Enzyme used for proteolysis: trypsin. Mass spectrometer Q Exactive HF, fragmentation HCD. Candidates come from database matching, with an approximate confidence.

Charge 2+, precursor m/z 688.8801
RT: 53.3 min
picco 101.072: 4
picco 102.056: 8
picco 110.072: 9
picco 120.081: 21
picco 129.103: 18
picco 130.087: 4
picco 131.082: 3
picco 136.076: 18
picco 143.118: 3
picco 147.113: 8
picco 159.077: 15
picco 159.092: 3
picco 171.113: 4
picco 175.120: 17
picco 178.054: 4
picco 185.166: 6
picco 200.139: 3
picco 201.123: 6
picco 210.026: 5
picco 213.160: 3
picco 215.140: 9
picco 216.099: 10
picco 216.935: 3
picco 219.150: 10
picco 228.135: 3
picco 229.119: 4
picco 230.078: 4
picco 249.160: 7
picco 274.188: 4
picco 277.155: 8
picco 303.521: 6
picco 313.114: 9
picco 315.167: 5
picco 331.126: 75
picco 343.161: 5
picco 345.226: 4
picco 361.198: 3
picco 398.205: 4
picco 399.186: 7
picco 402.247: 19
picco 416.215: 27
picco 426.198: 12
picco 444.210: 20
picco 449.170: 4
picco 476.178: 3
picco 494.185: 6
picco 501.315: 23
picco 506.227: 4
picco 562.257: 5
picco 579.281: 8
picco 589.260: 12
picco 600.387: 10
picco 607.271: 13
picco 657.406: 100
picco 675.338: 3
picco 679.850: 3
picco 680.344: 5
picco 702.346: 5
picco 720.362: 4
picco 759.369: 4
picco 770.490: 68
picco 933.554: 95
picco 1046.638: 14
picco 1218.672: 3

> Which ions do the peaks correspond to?
131.082 is a2; 136.076 is imm(Y); 143.118 is internal-LG-CO; 159.077 is b2; 171.113 is internal-LG; 175.120 is y1; 201.123 is internal-DI-CO; 216.099 is b3; 228.135 is internal-VGA; 229.119 is internal-DI; 230.078 is internal-GGD; 249.160 is internal-IY-CO; 274.188 is y2; 277.155 is internal-IY; 313.114 is b4-H2O; 331.126 is b4; 343.161 is internal-GGDI; 345.226 is y3; 402.247 is y4; 416.215 is a5; 426.198 is b5-H2O; 444.210 is b5; 501.315 is y5; 579.281 is a6; 589.260 is b6-H2O; 600.387 is y6; 607.271 is b6; 657.406 is y7; 702.346 is b7-H2O; 720.362 is b7; 759.369 is b8-H2O; 770.490 is y8; 933.554 is y9; 1046.638 is y10

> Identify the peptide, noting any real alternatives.
TGGDIYLGVVGAVR 0.99